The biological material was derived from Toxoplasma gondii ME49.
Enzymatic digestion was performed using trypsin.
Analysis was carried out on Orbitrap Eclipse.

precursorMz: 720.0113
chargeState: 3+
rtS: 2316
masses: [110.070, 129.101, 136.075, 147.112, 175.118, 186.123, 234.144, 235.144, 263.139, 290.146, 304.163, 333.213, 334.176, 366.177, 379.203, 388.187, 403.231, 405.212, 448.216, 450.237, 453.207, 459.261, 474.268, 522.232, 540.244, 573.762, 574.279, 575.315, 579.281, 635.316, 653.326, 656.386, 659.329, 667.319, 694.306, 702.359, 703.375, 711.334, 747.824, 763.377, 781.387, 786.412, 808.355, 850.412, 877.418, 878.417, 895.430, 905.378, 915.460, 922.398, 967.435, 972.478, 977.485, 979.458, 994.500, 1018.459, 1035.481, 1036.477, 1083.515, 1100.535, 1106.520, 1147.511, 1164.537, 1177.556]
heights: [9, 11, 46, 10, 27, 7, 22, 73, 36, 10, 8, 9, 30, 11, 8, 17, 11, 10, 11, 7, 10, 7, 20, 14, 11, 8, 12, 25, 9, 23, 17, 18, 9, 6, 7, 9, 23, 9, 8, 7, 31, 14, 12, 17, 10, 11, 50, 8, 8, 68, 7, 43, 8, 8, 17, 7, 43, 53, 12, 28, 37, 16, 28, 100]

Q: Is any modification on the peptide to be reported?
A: Yes. Modification(s): oxidation on M13.

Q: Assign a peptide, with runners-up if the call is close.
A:
1. EVHSSIQNVQGEM(ox)QTALDR: 99%

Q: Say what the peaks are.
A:
y9: 1036.477
b8: 895.430
y9-CH4SO: 972.478
b7: 781.387
y10: 1164.537
y10-CH4SO: 1100.535
y1: 175.118
y5: 575.315
y6: 703.375
b6-H2O: 635.316
y4: 474.268
b9: 994.500
y7: 850.412
b6: 653.326
y10-NH3: 1147.511
b5-H2O: 522.232
y7-CH4SO: 786.412
b8++: 448.216
b3: 366.177
b16++: 878.417
b5: 540.244
y3: 403.231
y2: 290.146
b8-H2O: 877.418
b4: 453.207
imm H: 110.070
y10-H2O++: 573.762
y8-CH4SO: 915.460
y8: 979.458
b9-NH3: 977.485
b7-H2O: 763.377
y9-H2O: 1018.459
Probable second peptide in the scan: YVAAINNDEATMK (2+, m/z 720.35): y1 147.112, b2 263.139, b3 334.176, y3 379.203, b4 405.212, y4 450.237, y5 579.281, y6 694.306, y7 808.355, y8 922.398, y9 1035.481, y10 1106.520, y11 1177.556